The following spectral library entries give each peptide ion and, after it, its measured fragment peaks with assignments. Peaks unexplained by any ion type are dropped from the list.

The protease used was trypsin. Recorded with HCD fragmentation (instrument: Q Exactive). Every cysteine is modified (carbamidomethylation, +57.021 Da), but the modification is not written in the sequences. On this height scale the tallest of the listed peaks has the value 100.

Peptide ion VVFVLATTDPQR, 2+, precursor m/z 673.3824
101.072 16 Imm-Q
120.081 91 Imm-F
157.134 10 internal LA-CO
171.149 45 a2
173.092 14 internal AT
175.119 40 y1
185.129 12 internal LA
185.165 14 internal VL-CO
199.144 62 b2
213.160 12 internal VL
219.150 33 internal VF-CO
247.145 31 internal VF
284.197 17 internal VLA
341.147 12 internal DPQ
346.213 79 b3
400.231 100 y3
445.283 25 b4
515.258 12 y4
616.305 24 y5
717.353 54 y6
788.390 90 y7
901.475 81 y8
928.521 25 b9-H2O
1000.545 24 y9
1147.612 30 y10
Match probability: 99%

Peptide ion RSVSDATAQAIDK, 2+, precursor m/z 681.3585
101.072 14 Imm-Q
129.102 100 y1-H2O
130.086 38 y1-NH3
147.113 94 y1
187.072 13 internal DA
200.103 21 internal AQ
244.130 14 y2-H2O
245.114 15 y2-NH3
262.140 100 y2
375.224 42 y3
385.695 30 b8-H2O²⁺
394.700 22 b8²⁺
446.261 38 y4
458.728 29 b9²⁺
494.246 44 b10²⁺
545.268 41 b5
574.316 6 y5
645.360 14 y6
699.345 6 b7-H2O
717.354 31 b7
788.387 30 b8
817.444 23 y8
916.449 44 b9
959.492 14 a10
987.486 83 b10
1072.575 21 a11
1100.571 60 b11
1215.597 62 b12
Match probability: 99%